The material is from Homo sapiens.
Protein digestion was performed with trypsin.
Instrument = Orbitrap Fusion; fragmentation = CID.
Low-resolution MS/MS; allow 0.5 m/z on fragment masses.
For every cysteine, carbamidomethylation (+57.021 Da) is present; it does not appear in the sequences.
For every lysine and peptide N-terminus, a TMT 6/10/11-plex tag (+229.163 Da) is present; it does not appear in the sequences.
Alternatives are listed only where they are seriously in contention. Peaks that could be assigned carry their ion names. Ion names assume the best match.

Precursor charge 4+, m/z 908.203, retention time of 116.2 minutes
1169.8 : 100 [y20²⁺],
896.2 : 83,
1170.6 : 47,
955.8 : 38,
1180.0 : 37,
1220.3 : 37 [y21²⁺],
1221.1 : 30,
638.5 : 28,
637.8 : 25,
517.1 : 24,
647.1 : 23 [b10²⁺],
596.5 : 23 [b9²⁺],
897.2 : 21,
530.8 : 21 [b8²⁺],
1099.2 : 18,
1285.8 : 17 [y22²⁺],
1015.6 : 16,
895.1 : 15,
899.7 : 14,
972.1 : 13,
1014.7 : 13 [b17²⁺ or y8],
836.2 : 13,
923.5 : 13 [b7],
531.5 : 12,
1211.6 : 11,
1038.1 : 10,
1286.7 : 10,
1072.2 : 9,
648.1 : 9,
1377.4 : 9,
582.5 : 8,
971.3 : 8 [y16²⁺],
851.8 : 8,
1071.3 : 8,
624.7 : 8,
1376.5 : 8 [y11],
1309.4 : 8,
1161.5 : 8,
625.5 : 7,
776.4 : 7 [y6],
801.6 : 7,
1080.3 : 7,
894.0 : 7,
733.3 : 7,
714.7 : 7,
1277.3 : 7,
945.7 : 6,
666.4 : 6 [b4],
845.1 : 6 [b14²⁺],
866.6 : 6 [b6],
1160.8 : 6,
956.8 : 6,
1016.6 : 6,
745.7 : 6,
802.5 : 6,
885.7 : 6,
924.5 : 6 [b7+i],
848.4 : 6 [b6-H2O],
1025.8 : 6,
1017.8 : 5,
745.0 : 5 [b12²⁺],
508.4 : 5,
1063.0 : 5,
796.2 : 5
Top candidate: VSIHSLGHMTPVLSPQNLLSCDTHQQQGCR (almost certain, 99%)
Modified residues: only the fixed ones; Elemental formula: C149[13C]4H250N47[15N]O48S3; Share of listed intensity explained: 32%; Backbone bonds with an ion: 10 of 29; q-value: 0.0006; From protein: Tubulointerstitial nephritis antigen-like (TINAGL1, Q9GZM7); Species: Homo sapiens; Neutral mass: 3628.783 Da